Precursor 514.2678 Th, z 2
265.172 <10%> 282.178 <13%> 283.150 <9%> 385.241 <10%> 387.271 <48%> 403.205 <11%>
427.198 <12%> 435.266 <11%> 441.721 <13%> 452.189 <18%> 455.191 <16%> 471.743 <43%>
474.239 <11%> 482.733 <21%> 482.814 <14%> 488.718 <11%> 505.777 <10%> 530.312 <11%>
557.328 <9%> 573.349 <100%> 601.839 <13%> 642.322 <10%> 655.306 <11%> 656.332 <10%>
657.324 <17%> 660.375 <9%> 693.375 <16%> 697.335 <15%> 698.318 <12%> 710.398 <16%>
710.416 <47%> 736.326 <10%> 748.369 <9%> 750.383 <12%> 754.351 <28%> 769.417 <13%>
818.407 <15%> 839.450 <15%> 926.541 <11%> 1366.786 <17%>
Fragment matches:
m/z 387.27: y3
m/z 455.19: b4
m/z 573.35: y4
m/z 693.38: y5-NH3
m/z 710.42: y5
m/z 754.35: b6
m/z 839.45: y6
First choice: TSEHWLVR
Estimated confidence: near certain
Close rivals: none found
Formula: C46H70N14O13 | Calculated monoisotopic mass: 1026.5247 Da | Error: -3.5 ppm | Intensity explained: 38% | Taxon: Mus musculus | Measured neutral mass: 1026.521 Da | Peptide ends: one end was not made by the enzyme | Order taken from the database: T1-S2, V7-R8

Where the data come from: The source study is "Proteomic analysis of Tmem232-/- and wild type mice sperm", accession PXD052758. Organism(s): Mus musculus. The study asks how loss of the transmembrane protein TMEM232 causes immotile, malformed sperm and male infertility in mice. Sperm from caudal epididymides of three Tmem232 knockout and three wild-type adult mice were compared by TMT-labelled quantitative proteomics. Conditions of this sample: material: sperm from caudal epididymis; time: 8 weeks old; multiplexed genotypes: Tmem232 knockout and wild type. The digest was prepared with trypsin. Mass spectrometer: timsTOF Pro. Note that fragments of known charge are reported as if singly charged.